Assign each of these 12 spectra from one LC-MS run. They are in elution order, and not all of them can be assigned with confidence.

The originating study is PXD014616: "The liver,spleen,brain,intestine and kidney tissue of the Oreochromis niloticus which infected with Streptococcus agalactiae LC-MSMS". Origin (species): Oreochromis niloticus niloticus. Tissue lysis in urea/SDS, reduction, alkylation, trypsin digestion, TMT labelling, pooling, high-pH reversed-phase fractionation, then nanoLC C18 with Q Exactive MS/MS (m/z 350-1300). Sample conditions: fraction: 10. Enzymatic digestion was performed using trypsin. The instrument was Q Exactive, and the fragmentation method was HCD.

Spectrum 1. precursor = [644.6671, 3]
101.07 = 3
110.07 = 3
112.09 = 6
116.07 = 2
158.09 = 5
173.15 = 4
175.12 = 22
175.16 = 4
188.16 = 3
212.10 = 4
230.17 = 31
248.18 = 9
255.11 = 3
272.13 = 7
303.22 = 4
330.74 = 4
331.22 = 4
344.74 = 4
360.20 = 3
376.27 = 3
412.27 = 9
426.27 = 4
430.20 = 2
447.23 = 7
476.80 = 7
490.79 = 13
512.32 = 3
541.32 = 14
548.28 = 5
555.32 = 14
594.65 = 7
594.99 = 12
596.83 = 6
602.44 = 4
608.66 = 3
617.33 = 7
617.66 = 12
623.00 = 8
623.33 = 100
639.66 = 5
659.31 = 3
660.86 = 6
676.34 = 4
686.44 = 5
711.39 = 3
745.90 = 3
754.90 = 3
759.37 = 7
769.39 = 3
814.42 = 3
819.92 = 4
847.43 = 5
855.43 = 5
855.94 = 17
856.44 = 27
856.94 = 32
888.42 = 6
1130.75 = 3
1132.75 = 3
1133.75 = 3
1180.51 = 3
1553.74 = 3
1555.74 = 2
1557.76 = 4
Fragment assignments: imm. Q = 101.07, imm. R-NH3 = 112.09, y1-NH3 = 158.09, y1 = 175.12, tag ion = 230.17, y2-NH3 = 272.13, a1 = 303.22, b1 = 331.22, b2²⁺ = 344.74, y3 = 360.20, b3²⁺ = 426.27, y4-NH3 = 430.20, y4 = 447.23, b4²⁺ = 490.79, y5 = 548.28, b5²⁺ = 555.32, precursor-CH4SO³⁺ = 623.33, y6-NH3 = 659.31, y6 = 676.34, y7-CH4SO = 759.37, y10-CH4SO = 1180.51
Candidate: (tmt)-TK(tmt)YEEM(ox)QTSANR
Match probability: 99%
Modifications: a TMT 6/10/11-plex tag on the N-terminus, a TMT 6/10/11-plex tag on K2 and oxidation on M6 | Mass error: -1.5 ppm | Species: Oreochromis niloticus | Precursor neutral mass: 1930.979 Da

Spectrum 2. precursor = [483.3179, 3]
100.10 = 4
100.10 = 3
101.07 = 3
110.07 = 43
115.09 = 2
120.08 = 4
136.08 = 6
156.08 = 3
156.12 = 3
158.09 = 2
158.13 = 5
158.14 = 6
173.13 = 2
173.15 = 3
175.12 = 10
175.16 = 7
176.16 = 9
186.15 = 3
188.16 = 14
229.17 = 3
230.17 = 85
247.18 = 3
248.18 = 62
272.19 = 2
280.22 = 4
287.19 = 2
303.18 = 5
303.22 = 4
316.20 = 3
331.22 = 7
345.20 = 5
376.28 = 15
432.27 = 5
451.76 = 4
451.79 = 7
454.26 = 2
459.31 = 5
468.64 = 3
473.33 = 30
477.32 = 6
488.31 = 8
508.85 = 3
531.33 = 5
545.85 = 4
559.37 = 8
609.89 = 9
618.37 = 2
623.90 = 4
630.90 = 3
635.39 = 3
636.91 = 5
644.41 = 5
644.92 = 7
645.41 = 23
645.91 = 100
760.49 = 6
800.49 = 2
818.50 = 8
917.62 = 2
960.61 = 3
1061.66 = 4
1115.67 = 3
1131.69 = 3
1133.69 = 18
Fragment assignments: tag ion = 230.17, a1 = 303.22, b1 = 331.22, y1 = 376.28, b2 = 432.27, y4²⁺ = 459.31, y2 = 473.33, precursor-H2O³⁺ = 477.32, b5²⁺ = 488.31, y5²⁺ = 508.85, b3 = 531.33, y6²⁺ = 559.37, b4 = 618.37, y4 = 917.62
Candidate: (tmt)-TTVSK(tmt)PK(tmt)
Match probability: 99%
Modifications: a TMT 6/10/11-plex tag on the N-terminus, a TMT 6/10/11-plex tag on K5 and a TMT 6/10/11-plex tag on K7 | Mass error: -4.1 ppm | Species: Oreochromis niloticus | Precursor neutral mass: 1446.932 Da

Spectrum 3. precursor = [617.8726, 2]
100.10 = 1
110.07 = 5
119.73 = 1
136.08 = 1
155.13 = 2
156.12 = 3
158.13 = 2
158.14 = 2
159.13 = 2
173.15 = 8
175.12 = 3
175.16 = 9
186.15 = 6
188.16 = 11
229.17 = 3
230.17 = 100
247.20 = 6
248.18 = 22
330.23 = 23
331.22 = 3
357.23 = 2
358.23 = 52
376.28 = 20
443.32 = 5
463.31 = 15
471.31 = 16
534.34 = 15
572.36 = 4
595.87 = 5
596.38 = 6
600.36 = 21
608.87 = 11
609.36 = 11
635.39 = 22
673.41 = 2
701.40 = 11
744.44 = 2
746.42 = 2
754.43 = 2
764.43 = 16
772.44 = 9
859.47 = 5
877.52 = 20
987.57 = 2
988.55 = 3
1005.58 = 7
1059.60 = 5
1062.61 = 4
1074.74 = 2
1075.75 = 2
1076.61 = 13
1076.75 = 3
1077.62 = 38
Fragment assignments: tag ion = 230.17, a1 = 330.23, b1 = 358.23, y1 = 376.28, a2 = 443.32, y2 = 463.31, b2 = 471.31, y3 = 534.34, a3 = 572.36, b3 = 600.36, precursor-H2O²⁺ = 608.87, precursor-NH3²⁺ = 609.36, y4 = 635.39, a4 = 673.41, b4 = 701.40, a5 = 744.44, y5-H2O = 746.42, b5-H2O = 754.43, y5 = 764.43, b5 = 772.44, b6 = 859.47, y6 = 877.52
Candidate: (tmt)-QLETASK(tmt)
Match probability: 50%
Lower-ranked matches: (tmt)-QIETASK(tmt), probability 50%
I/L variants: identical fragment masses.
Precursor neutral mass: 1233.731 Da

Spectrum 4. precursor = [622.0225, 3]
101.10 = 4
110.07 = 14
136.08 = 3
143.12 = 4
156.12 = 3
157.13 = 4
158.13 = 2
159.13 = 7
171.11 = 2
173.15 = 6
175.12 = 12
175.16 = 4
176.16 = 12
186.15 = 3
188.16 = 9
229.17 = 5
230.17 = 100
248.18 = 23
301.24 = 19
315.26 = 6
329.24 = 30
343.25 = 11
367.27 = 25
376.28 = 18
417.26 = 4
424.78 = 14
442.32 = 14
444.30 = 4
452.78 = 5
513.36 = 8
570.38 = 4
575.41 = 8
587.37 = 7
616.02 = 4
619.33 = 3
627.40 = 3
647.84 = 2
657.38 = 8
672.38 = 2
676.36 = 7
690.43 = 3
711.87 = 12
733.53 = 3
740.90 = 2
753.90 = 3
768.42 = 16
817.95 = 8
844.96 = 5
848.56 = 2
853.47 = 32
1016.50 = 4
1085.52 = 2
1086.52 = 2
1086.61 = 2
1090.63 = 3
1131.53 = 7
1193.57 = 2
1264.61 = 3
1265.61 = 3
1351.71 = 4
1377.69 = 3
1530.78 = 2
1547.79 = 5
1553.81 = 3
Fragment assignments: tag ion = 230.17, a1 = 301.24, b1 = 329.24, y2²⁺ = 367.27, y1 = 376.28, y3²⁺ = 424.78, b2 = 442.32, b3 = 513.36, b4 = 570.38, precursor-H2O³⁺ = 616.02, y6²⁺ = 619.33, b5 = 627.40, y7²⁺ = 647.84, y8²⁺ = 676.36, y9²⁺ = 711.87, y2 = 733.53, y10²⁺ = 768.42, y3 = 848.56, b8 = 1016.50, b9 = 1131.53, y8 = 1351.71
Candidate: (tmt)-VIAGGNC(cam)DDK(tmt)K(tmt)
Match probability: 99%
Modifications: a TMT 6/10/11-plex tag on the N-terminus, carbamidomethylation on C7, a TMT 6/10/11-plex tag on K10 and a TMT 6/10/11-plex tag on K11 | Mass error: -1.9 ppm | Species: Oreochromis niloticus | Precursor neutral mass: 1863.046 Da

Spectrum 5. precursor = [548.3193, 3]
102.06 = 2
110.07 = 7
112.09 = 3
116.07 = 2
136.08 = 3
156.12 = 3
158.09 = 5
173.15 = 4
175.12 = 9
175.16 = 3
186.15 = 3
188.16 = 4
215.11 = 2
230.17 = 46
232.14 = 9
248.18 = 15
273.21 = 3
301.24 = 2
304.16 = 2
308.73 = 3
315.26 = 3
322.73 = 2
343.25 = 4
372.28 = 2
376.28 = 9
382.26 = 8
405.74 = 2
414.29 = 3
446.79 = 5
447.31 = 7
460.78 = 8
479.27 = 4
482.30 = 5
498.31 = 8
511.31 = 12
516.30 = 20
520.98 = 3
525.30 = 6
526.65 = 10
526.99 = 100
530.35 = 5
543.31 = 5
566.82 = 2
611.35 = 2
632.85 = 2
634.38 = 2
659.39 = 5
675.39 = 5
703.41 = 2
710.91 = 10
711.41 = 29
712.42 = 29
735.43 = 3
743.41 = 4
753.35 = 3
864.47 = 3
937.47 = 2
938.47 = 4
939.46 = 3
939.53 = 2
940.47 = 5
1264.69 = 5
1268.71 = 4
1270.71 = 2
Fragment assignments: imm. E = 102.06, tag ion = 230.17, b2²⁺ = 322.73, y1 = 376.28, y2 = 447.31, b4²⁺ = 460.78, b5-H2O²⁺ = 516.30, b5²⁺ = 525.30, precursor-CH4SO³⁺ = 526.99, y3-CH4SO = 530.35, y4-CH4SO = 659.39
Candidate: (tmt)-GK(tmt)FEEM(ox)AK(tmt)
Match probability: 90%
Modifications: a TMT 6/10/11-plex tag on the N-terminus, a TMT 6/10/11-plex tag on K2, oxidation on M6 and a TMT 6/10/11-plex tag on K8 | Mass error: -0.5 ppm | Species: Oreochromis niloticus | Precursor neutral mass: 1641.936 Da

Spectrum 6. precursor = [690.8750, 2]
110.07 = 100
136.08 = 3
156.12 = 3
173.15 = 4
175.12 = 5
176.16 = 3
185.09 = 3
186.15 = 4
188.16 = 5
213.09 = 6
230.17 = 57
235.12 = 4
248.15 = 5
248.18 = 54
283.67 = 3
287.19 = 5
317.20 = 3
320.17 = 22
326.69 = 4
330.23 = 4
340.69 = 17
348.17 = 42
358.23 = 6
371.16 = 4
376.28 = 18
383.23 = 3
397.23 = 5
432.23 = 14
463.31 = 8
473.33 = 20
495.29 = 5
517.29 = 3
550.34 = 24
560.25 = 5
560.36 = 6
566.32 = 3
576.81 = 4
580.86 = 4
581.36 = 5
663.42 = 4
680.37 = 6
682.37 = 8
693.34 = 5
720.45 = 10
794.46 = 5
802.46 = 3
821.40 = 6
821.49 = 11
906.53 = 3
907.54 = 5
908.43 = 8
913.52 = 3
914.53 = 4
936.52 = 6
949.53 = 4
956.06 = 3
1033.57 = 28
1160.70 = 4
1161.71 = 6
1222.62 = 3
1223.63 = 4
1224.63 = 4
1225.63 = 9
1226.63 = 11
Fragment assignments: tag ion = 230.17, b1 = 317.20, y1 = 376.28, b2 = 432.23, y2 = 473.33, y3 = 560.36, precursor-NH3²⁺ = 682.37, b4 = 693.34, y5 = 802.46, b5 = 821.40, b6 = 908.43, y6 = 949.53
Candidate: (tmt)-SDFNQSPK(tmt)
Match probability: 90%
Modifications: a TMT 6/10/11-plex tag on the N-terminus and a TMT 6/10/11-plex tag on K8 | Mass error: -7.0 ppm | Species: Oreochromis niloticus | Precursor neutral mass: 1379.735 Da

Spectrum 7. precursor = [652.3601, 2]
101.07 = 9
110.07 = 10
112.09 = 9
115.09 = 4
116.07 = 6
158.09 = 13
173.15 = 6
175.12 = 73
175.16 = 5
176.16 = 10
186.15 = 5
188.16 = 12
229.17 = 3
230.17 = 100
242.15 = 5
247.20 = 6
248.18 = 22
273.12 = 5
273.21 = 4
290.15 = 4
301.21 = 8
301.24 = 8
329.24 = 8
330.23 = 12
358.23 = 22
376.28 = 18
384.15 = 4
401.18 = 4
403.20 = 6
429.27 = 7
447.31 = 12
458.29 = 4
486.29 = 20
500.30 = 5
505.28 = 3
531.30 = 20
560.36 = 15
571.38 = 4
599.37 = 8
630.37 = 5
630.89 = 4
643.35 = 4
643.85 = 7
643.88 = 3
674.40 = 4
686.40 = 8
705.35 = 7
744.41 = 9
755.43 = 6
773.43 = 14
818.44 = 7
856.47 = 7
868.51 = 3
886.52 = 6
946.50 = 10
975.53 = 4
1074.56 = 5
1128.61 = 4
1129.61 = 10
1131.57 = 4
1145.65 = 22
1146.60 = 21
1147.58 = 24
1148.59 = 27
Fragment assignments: imm. Q = 101.07, imm. R-NH3 = 112.09, y1-NH3 = 158.09, y1 = 175.12, tag ion = 230.17, y2-NH3 = 273.12, y2 = 290.15, a1 = 330.23, b1 = 358.23, y3-NH3 = 401.18, a2 = 458.29, b2 = 486.29, a3 = 571.38, b3 = 599.37, precursor-H2O²⁺ = 643.35, precursor-NH3²⁺ = 643.85, b4 = 686.40, y6 = 705.35, b5-H2O = 755.43, b5 = 773.43, y7 = 818.44, b6-H2O = 868.51, b6 = 886.52, y8 = 946.50, b8 = 1129.61
Candidate: (tmt)-QQLSSLQDR
Match probability: 99%
Modifications: a TMT 6/10/11-plex tag on the N-terminus | Mass error: -2.9 ppm | Species: Oreochromis niloticus | Precursor neutral mass: 1302.706 Da

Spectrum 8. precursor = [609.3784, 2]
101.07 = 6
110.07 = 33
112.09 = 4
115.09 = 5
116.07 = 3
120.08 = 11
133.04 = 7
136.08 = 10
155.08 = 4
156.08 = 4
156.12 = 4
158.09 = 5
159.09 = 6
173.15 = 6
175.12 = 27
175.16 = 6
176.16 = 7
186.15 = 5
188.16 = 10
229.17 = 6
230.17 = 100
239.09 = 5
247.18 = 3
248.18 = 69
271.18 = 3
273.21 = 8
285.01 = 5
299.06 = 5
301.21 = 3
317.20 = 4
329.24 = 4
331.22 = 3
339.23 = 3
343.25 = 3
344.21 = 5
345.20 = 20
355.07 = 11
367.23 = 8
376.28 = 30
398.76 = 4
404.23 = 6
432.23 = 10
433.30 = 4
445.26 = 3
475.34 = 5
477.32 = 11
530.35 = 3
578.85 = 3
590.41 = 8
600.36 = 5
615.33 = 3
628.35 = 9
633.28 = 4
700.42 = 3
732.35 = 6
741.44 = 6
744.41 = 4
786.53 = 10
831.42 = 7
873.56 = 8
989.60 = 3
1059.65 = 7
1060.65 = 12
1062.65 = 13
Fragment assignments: tag ion = 230.17, a1 = 317.20, b1 = 345.20, y1 = 376.28, a2 = 404.23, b2 = 432.23, y2 = 477.32, y3 = 590.41, b4 = 628.35, b5 = 741.44, y5 = 786.53, y6 = 873.56
Candidate: (tmt)-DSPVLTK(tmt)
Match probability: 99%
Modifications: a TMT 6/10/11-plex tag on the N-terminus and a TMT 6/10/11-plex tag on K7 | Mass error: -0.9 ppm | Species: Oreochromis niloticus | Precursor neutral mass: 1216.742 Da

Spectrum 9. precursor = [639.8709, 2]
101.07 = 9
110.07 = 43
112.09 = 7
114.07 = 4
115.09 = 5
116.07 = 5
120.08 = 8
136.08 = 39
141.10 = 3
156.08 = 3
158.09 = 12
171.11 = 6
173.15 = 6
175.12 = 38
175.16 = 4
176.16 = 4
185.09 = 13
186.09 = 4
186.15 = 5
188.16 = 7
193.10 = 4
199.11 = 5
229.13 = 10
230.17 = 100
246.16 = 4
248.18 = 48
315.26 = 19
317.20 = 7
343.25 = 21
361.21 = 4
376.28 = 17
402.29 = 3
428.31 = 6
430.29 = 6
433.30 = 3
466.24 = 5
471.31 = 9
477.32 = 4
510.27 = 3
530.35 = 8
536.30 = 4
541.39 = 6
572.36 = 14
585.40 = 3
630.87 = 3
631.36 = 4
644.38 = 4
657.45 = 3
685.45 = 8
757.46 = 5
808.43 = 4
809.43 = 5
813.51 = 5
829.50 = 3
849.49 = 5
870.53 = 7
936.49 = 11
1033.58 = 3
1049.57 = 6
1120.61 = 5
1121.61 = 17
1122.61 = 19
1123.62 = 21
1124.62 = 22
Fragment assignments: imm. Q = 101.07, imm. R-NH3 = 112.09, imm. Y = 136.08, y1-NH3 = 158.09, y1 = 175.12, y2-NH3 = 229.13, tag ion = 230.17, y2 = 246.16, a1 = 315.26, b1 = 343.25, y4 = 466.24, b2 = 471.31, b3 = 572.36, precursor-H2O²⁺ = 630.87, precursor-NH3²⁺ = 631.36, a4 = 657.45, b4 = 685.45, y7 = 808.43, b5 = 813.51, b6 = 870.53, y8 = 936.49, b7 = 1033.58
Candidate: (tmt)-IQTIQGYAR
Match probability: 99%
Modifications: a TMT 6/10/11-plex tag on the N-terminus | Mass error: -1.7 ppm | Species: Oreochromis niloticus | Precursor neutral mass: 1277.727 Da

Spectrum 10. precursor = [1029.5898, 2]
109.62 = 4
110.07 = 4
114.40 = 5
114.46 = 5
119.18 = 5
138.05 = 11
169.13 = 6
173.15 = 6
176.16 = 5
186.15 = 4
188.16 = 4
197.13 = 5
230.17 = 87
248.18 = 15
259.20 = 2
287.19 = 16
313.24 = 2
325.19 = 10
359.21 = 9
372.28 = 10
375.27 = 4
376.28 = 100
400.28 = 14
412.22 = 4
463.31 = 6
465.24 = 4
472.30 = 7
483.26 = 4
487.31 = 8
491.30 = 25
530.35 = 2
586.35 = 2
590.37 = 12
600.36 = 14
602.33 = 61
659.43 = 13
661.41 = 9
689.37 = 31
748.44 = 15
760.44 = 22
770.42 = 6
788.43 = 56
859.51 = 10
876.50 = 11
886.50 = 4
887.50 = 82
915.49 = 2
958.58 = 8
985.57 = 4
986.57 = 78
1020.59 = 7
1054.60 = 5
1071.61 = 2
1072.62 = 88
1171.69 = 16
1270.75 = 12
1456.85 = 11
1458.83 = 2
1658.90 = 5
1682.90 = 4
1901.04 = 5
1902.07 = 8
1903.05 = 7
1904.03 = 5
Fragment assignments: internal VP-CO = 169.13, internal VP = 197.13, tag ion = 230.17, a1 = 259.20, b1 = 287.19, internal PVQ = 325.19, a2 = 372.28, y1 = 376.28, b2 = 400.28, internal PVQS = 412.22, internal PVQSA = 483.26, b3 = 487.31, y2 = 491.30, y9²⁺ = 586.35, y3 = 590.37, b4 = 602.33, y4 = 661.41, b5 = 689.37, y5 = 748.44, a6 = 760.44, b6-H2O = 770.42, b6 = 788.43, a7 = 859.51, y6 = 876.50, y15²⁺ = 886.50, b7 = 887.50, a8 = 958.58, b8 = 986.57, precursor-H2O²⁺ = 1020.59, y8-H2O = 1054.60, y8 = 1072.62, y9 = 1171.69, y10 = 1270.75, y12 = 1456.85, y14 = 1658.90, b15 = 1682.90
Candidate: (tmt)-GLSDSVVVPVQSAVDK(tmt)
Match probability: 99%
Modifications: a TMT 6/10/11-plex tag on the N-terminus and a TMT 6/10/11-plex tag on K16 | Mass error: -6.0 ppm | Species: Oreochromis niloticus | Precursor neutral mass: 2057.165 Da

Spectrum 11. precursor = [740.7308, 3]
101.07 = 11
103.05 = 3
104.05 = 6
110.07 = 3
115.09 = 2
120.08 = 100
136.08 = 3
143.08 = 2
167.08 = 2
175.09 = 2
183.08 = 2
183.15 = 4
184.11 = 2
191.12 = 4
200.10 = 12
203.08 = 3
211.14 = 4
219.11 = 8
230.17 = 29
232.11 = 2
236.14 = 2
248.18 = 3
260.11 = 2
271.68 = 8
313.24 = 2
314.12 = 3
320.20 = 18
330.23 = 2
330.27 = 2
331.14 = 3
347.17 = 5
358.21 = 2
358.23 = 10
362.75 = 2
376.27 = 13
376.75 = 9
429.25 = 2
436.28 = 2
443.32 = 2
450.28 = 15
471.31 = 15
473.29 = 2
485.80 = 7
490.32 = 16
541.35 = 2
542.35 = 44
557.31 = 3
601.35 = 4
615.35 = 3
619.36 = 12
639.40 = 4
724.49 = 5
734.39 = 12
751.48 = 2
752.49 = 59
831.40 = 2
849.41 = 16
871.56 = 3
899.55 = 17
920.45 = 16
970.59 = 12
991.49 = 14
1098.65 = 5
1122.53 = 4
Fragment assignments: imm. Q = 101.07, imm. M = 104.05, internal AA-CO = 115.09, imm. F = 120.08, internal AA = 143.08, internal MA-CO = 175.09, internal PL-CO = 183.15, internal FA-CO = 191.12, internal AQ = 200.10, internal MA = 203.08, internal PL = 211.14, internal FA = 219.11, tag ion = 230.17, internal QM-CO = 232.11, internal QM = 260.11, a1 = 330.23, internal AQM = 331.14, internal FAQ = 347.17, internal PLF = 358.21, b1 = 358.23, y1 = 376.27, internal APLF = 429.25, a2 = 443.32, b2 = 471.31, y2-NH3 = 473.29, y2 = 490.32, b3 = 542.35, internal PLFAQ = 557.31, y3-H2O = 601.35, y3 = 619.36, b4 = 639.40, a5 = 724.49, y4 = 734.39, b5 = 752.49, y5-H2O = 831.40, y5 = 849.41, a6 = 871.56, b6 = 899.55, y6 = 920.45, b7 = 970.59, y7 = 991.49, b8 = 1098.65, y8 = 1122.53
Candidate: (tmt)-QIAPLFAQMAADDENK(tmt)
Match probability: 99%
Modifications: a TMT 6/10/11-plex tag on the N-terminus and a TMT 6/10/11-plex tag on K16 | Mass error: +2.0 ppm | Species: Oreochromis niloticus | Precursor neutral mass: 2219.171 Da

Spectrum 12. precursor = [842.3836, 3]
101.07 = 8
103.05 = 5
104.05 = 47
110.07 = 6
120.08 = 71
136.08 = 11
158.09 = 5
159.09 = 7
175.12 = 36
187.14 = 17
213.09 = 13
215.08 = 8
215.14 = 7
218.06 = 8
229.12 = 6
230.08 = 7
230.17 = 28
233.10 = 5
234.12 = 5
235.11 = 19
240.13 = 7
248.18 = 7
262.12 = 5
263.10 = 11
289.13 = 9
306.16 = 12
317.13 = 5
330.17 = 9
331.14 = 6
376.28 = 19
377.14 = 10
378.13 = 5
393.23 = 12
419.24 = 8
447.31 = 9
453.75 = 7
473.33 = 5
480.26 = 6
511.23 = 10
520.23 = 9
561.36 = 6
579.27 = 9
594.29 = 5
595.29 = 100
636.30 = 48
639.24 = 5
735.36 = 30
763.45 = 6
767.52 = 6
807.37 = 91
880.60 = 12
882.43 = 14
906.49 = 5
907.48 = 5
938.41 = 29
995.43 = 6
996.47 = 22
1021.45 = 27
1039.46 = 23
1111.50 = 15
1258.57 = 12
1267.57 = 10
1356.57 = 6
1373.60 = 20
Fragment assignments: imm. M = 104.05, imm. F = 120.08, imm. Y = 136.08, y1-NH3 = 158.09, y1 = 175.12, internal TI-CO = 187.14, internal DP = 213.09, internal MT-H2O = 215.08, internal TI = 215.14, internal GC(cam) = 218.06, internal ID = 229.12, internal DN = 230.08, tag ion = 230.17, internal MT = 233.10, internal NF-CO = 234.12, internal DF-CO = 235.11, internal NF = 262.12, internal DF = 263.10, y2-NH3 = 289.13, y2 = 306.16, internal VGC(cam) = 317.13, internal TID = 330.17, internal GC(cam)L = 331.14, internal FDN = 377.14, internal DFD = 378.13, b1 = 393.23, y3 = 419.24, b2 = 480.26, y4 = 579.27, b3 = 595.29, y5 = 636.30, y6 = 735.36, b5 = 807.37, y7 = 882.43, b6 = 938.41, y8 = 996.47, b7-H2O = 1021.45, b7 = 1039.46, y9 = 1111.50, y10 = 1258.57, b9 = 1267.57, y11-NH3 = 1356.57, y11 = 1373.60
Candidate: (tmt)-YSDPDMTIDFDNFVGC(cam)LMR
Match probability: 99%
Modifications: a TMT 6/10/11-plex tag on the N-terminus and carbamidomethylation on C16 | Mass error: +0.6 ppm | Species: Oreochromis niloticus | Precursor neutral mass: 2524.129 Da